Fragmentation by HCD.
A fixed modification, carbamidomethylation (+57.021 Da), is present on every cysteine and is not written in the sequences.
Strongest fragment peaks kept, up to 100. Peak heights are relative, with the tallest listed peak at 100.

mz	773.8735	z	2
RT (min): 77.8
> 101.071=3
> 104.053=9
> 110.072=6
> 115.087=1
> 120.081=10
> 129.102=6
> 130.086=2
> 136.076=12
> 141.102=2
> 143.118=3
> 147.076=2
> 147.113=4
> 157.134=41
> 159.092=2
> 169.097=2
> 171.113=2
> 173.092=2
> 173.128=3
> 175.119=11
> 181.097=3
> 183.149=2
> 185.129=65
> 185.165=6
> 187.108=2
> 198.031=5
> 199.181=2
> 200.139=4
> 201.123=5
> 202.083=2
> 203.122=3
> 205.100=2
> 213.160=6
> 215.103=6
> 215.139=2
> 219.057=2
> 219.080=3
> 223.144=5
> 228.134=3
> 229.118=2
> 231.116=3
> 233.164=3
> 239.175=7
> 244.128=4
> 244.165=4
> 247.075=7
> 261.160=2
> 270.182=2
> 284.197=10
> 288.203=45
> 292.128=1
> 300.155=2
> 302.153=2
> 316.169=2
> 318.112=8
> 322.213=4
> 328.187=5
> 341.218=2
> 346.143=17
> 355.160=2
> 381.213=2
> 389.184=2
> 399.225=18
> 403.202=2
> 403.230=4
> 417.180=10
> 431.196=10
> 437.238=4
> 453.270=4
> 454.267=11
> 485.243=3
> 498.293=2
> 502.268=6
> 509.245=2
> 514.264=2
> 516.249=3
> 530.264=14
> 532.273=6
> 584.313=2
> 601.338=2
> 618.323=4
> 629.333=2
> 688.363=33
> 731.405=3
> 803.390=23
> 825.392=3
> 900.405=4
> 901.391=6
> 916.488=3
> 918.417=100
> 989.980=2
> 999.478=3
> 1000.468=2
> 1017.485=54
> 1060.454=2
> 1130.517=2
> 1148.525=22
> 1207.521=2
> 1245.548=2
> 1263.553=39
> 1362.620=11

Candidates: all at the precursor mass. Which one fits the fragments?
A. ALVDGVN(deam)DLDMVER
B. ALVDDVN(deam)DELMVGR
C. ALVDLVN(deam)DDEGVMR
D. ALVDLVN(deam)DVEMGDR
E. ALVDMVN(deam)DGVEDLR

E: ALVDMVN(deam)DGVEDLR. Match counts for b and y ions: 8 for A, 7 for B, 7 for C, 7 for D and 17 for E.

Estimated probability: 0.99
Peak annotations: y8+ (918.417); b2+ (185.129); y9+ (1017.485); y2+ (288.203); a2+ (157.134); y11+ (1263.553); y6+ (688.363); y7+ (803.390); y10+ (1148.525); b4+ (399.225); internal-VDM (346.143); b5+ (530.264); y1+ (175.119); y12+ (1362.620); b3+ (284.197); imm(M) (104.053); internal-DM (247.075); internal-VD (215.103); y4+ (532.273); internal-LV-CO (185.165); internal-LV (213.160); a5+ (502.268); y8-NH3+ (901.391); internal-LVD (328.187); internal-VE-CO (201.123); y3+ (403.230); y8-H2O+ (900.405); internal-MV-CO (203.122); y9-H2O+ (999.478); internal-DM-CO (219.080); internal-MV (231.116); b6+ (629.333); internal-VD-CO (187.108); y11-H2O+ (1245.548); y9++ (509.245); y4-H2O+ (514.264); internal-VE (229.118); y9-NH3+ (1000.468); y10-H2O+ (1130.517); b4-H2O+ (381.213); a6+ (601.338)